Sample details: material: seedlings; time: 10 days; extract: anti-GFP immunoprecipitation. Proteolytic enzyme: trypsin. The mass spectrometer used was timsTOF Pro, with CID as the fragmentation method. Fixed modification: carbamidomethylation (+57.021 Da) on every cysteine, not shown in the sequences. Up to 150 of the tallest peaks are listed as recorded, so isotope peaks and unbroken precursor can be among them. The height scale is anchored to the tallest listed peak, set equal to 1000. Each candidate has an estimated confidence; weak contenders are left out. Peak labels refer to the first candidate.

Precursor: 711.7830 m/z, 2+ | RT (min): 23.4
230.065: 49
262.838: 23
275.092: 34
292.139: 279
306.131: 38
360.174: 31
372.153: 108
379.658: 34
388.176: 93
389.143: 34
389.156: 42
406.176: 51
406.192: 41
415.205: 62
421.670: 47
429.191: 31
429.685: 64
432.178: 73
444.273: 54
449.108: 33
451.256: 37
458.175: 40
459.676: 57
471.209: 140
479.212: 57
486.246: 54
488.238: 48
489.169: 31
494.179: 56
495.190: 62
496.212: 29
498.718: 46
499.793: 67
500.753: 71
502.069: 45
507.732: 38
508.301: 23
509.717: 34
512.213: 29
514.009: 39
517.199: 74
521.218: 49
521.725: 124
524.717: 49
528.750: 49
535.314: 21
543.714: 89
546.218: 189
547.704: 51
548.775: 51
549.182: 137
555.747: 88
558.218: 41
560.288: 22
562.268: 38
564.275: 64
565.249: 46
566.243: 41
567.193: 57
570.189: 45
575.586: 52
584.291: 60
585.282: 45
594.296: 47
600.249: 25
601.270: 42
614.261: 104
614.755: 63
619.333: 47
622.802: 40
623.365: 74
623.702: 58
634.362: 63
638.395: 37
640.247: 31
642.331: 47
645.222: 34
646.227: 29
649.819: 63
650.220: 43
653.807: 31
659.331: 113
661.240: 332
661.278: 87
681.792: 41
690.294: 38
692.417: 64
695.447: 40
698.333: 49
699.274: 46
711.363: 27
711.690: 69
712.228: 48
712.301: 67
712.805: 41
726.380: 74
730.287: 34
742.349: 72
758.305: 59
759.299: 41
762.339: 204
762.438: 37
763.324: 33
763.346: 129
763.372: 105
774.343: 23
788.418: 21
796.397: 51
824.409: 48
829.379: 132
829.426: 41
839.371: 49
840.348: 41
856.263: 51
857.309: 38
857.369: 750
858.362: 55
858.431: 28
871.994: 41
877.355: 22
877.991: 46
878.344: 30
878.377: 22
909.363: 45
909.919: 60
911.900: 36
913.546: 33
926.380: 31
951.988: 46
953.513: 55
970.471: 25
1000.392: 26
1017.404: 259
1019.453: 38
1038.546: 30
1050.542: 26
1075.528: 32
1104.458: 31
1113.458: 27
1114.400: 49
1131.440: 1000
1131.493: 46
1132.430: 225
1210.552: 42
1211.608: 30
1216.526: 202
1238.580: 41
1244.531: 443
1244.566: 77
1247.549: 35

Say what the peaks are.
y2 = 292.14, b6++ = 379.66, y3-NH3 = 389.16, y3 = 406.18, b7++ = 429.19, b3 = 432.18, int PVCN = 471.21, b4 = 546.22, y4-NH3 = 549.18, y9-H2O++ = 565.25, int PVCNI = 584.29, b10-NH3++ = 614.26, b5 = 661.24, b6 = 758.31, y6 = 762.34, y6 isotope = 763.35, a7 = 829.38, b7-NH3 = 840.35, b7 = 857.37, y7 = 877.36, b8 = 1017.40, b9 = 1131.44, b10 = 1244.53

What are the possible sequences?
DCRNDPVCNIC, confident, 99%

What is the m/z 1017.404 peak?
The peak at m/z 1017.404 belongs to b8, i.e. the first 8 residues (DCRNDPVC), charge 1+.

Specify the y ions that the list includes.
y2, y3, y6 and y7.

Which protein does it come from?
F10A5.22 (Q9LQZ9), residues 179 to 189; number of other genes with the same peptide: 3.

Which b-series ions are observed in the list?
b3, b4, b5, b6, b7, b8, b9 and b10.